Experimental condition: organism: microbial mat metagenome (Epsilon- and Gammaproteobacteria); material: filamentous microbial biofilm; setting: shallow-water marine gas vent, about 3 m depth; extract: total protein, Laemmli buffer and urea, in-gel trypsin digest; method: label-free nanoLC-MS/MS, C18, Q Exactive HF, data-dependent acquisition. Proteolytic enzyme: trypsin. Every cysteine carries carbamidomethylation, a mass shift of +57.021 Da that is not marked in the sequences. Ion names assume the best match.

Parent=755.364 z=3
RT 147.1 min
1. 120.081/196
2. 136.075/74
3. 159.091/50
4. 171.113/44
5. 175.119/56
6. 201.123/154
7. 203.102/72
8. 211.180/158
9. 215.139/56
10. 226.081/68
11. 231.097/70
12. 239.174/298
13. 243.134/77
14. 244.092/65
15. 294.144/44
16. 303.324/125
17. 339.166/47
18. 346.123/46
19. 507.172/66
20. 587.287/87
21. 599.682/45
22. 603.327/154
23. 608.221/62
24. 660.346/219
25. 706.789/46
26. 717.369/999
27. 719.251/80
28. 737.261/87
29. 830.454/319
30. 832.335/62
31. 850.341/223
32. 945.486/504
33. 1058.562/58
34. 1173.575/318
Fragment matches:
175.119 → y_1 +R
603.327 → y_5
660.346 → y_6 +G
717.369 → y_7 +G
830.454 → y_8 +I
945.486 → y_9 +D
1058.562 → y_10 +I
231.097 → b_2 +TE
346.123 → b_3 +D
608.221 → b_5 +FD
737.261 → b_6 +E
850.341 → b_7 +I
719.251 → b_6-H2O
832.335 → b_7-H2O
203.102 → a_2
171.113 → IG internal
215.139 → EI-CO internal
226.081 → EN-H2O internal
243.134 → EI internal
244.092 → EN internal
507.172 → EDFD internal
120.081 → F immonium
Candidates, best first:
1. TEDFDEIIENIDIGGPTMVR: confident, 99%
PTMs: none
Molecular formula: C97H154N24O36S
Calculated monoisotopic mass: 2263.0678 Da
Cleavages seen: 12 of 19
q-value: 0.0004
Measured neutral mass: 2263.070 Da
Order taken from the database: T1-E2, F4-D5, I8-N10, P16-V19